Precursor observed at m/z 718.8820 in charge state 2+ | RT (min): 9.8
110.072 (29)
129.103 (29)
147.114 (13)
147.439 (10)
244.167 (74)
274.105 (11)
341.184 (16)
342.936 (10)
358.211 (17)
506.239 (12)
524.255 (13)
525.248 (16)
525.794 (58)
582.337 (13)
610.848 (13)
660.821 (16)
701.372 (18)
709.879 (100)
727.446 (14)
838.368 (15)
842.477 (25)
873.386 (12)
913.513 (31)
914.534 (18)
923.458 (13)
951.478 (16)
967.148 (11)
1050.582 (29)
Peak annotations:
- y1, 147.11
- y2, 244.17
- y3, 358.21
- y7, 727.45
- y8, 842.48
- y9, 913.51
- y10, 1050.58
- y10²⁺, 525.79
- y11²⁺, 582.34
- y12²⁺, 610.85
- b3, 274.11
- b5, 524.26
- b9, 838.37
- b10, 951.48
- y1-H2O, 129.10
- y3-NH3, 341.18
- b5-H2O, 506.24
- a10, 923.46
- prec-H2O²⁺, 709.88
- Imm-H, 110.07
Candidates, best first: {"ESGIHADGALKNPK": 0.99}
PTMs: none
Theoretical neutral mass: 1435.7419 Da
Backbone bonds with an ion: 11 of 13
Termini: one end was not made by the enzyme
Order not shown by the fragments: E1-S2, G8-A9

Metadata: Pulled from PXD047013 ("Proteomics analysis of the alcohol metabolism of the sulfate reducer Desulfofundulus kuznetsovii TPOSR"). Organism: Desulfofundulus sp. TPOSR. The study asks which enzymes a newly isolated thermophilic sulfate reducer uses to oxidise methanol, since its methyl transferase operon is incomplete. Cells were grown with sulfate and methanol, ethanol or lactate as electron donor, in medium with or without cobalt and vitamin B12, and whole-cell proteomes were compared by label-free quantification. The sample: strain: TPOSR (DSM 110707); genome: GCF_011393055.1; material: cells; treatment: methanol (20 mM) as electron donor; time: mid-exponential phase. The digest was prepared with trypsin. Mass spectrometer Orbitrap Exploris 480, fragmentation HCD.